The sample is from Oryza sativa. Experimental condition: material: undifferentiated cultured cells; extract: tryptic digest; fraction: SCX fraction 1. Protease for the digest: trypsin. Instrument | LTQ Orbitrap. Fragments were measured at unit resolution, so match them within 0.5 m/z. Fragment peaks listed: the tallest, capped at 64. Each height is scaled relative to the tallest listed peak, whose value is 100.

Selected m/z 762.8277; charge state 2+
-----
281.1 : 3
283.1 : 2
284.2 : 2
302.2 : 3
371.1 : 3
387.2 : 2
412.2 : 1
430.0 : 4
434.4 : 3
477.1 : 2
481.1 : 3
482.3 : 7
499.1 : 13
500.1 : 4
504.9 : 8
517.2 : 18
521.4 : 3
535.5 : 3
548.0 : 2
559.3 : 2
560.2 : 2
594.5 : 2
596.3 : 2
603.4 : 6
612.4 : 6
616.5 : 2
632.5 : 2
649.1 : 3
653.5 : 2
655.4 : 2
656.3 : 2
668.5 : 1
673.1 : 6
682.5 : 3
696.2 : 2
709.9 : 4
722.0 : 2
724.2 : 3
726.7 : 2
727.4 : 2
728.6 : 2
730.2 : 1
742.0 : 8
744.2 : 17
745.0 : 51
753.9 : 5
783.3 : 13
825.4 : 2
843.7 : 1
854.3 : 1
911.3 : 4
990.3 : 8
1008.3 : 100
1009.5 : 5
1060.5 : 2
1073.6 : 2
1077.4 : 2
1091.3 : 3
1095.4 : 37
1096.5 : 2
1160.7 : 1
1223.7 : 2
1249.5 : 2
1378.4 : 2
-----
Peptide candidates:
  DGEQSPGATM(ox)TSAEK (confidence 99%)
Modified residues: oxidation on M10
Chemical formula: C59H97N17O28S
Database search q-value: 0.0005
Precursor neutral mass: 1523.641 Da
Assigned peaks: y7 783.3, y9 911.3, y10 1008.3, y10++ 504.9, y11 1095.4, y12++ 612.4, b4 430.0, b5 517.2, b8 742.0, b11 1091.3, b13 1249.5, b14 1378.4, y11-H2O 1077.4, b5-H2O 499.1, b8-H2O 724.2, parent-H2O++ 753.9, y11 13C 1096.5